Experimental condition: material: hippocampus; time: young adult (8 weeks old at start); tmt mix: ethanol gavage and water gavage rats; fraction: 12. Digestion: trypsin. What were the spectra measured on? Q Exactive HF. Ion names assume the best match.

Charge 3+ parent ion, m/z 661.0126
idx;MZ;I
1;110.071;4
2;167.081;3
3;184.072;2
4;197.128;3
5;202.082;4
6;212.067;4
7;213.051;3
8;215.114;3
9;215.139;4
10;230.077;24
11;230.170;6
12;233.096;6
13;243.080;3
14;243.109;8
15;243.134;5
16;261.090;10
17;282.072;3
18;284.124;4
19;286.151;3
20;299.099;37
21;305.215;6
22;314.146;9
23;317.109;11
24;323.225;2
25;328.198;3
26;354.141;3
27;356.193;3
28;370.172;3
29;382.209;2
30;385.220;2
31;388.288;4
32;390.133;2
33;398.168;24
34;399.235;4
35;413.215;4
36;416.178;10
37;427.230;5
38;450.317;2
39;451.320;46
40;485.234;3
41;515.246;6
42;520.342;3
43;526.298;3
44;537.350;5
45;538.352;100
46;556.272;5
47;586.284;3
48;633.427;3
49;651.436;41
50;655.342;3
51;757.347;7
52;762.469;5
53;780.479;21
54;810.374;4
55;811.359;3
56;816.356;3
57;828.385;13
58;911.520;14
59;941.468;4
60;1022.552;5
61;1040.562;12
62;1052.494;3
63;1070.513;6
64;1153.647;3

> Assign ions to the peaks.
451.320: y1
538.352: y2
651.436: y3
780.479: y4
911.520: y5
1040.562: y6
1153.647: y7
230.077: b2
317.109: b3
416.178: b4
515.246: b5
586.284: b6
757.347: b9
828.385: b10
941.468: b11
1070.513: b12
520.342: y2-H2O
633.427: y3-H2O
762.469: y4-H2O
1022.552: y6-H2O
212.067: b2-H2O
213.051: b2-NH3
299.099: b3-H2O
398.168: b4-H2O
810.374: b10-H2O
811.359: b10-NH3
1052.494: b12-H2O
202.082: a2
655.342: p-NH3^3+
215.139: int IE-CO
233.096: int EM-CO
243.080: int EM-H2O
243.109: int AGGG
243.134: int IE
261.090: int EM
390.133: int EME
305.215: tag ion

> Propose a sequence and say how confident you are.
  NDSVVAGGGAIEMELSK(tmtpro)	0.99

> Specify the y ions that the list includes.
y1, y2, y3, y4, y5, y6 and y7.

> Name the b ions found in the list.
b2, b3, b4, b5, b6, b9, b10, b11 and b12.

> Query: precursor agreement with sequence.
Calculated m/z 661.0126 implies an error of +0.1 ppm.